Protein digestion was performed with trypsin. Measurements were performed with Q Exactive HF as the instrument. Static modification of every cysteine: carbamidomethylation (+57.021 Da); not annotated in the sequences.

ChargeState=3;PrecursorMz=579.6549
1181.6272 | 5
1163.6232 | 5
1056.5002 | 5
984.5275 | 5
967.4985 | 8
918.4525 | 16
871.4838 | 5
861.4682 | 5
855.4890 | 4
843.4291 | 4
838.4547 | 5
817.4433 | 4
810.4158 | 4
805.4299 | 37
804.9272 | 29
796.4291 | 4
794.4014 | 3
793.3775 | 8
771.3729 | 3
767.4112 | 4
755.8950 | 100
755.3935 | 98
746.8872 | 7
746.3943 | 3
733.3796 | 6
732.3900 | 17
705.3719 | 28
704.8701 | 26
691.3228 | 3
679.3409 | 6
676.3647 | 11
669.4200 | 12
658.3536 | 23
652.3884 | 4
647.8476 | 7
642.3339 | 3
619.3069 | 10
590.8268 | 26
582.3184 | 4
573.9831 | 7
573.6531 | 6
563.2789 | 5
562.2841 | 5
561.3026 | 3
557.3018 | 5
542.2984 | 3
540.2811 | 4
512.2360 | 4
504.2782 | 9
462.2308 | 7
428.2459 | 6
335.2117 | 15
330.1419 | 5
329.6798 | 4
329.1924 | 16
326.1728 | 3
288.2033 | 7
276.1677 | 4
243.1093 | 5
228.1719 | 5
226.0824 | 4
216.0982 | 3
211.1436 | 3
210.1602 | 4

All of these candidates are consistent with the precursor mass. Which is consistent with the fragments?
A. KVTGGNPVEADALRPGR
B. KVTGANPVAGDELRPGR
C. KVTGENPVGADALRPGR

Chosen: A (KVTGGNPVEADALRPGR). Matched b and y ions per candidate: 15 for A, 6 for B and 10 for C.

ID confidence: firm, 99%
Explained peaks:
y(3)	329.1924
y(6)	669.4200
y(6)²⁺	335.2117
y(8)	855.4890
y(8)²⁺	428.2459
y(9)	984.5275
y(10)²⁺	542.2984
y(11)²⁺	590.8268
y(12)²⁺	647.8476
y(13)²⁺	676.3647
y(15)²⁺	755.3935
y(16)²⁺	804.9272
b(2)	228.1719
b(6)	557.3018
b(14)²⁺	704.8701
y(6)-NH3	652.3884
y(7)-NH3	767.4112
y(8)-NH3	838.4547
y(9)-NH3	967.4985
y(11)-NH3	1163.6232
y(11)-NH3²⁺	582.3184
y(15)-H2O²⁺	746.3943
y(15)-NH3²⁺	746.8872
b(2)-H2O	210.1602
b(2)-NH3	211.1436
b(6)-NH3	540.2811
precursor-H2O³⁺	573.6531
precursor-NH3³⁺	573.9831
int TGG	216.0982
int PVE	326.1728
int TGGN	330.1419
int PVEAD	512.2360
b(14)²⁺ 13C	705.3719
y(15)²⁺ 13C	755.8950
y(16)²⁺ 13C	805.4299